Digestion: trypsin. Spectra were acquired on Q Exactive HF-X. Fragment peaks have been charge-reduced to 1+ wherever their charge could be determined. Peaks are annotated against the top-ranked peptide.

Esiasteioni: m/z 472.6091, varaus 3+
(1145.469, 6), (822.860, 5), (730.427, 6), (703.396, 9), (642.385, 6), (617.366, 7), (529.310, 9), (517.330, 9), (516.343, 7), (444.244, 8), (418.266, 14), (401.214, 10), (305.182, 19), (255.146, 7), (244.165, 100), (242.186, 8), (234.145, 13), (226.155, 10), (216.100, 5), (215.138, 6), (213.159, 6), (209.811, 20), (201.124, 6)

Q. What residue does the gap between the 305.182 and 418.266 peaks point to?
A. With a residue mass of 113.084, leucine or isoleucine (L/I) matches the gap of 113.084.

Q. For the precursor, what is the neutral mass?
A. 1414.805 Da, the result of (m/z minus 1.00728) times 3.

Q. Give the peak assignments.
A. 234.145: y2; 305.182: y3; 418.266: y4; 517.330: y5; 703.396: y7; 242.186: b2; 201.124: y4-NH3^2

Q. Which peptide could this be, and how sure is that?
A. IKITEQGEVLASK
Confidence: 99%

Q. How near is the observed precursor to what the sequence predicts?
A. The expected m/z is 472.6083, making the error +1.6 ppm.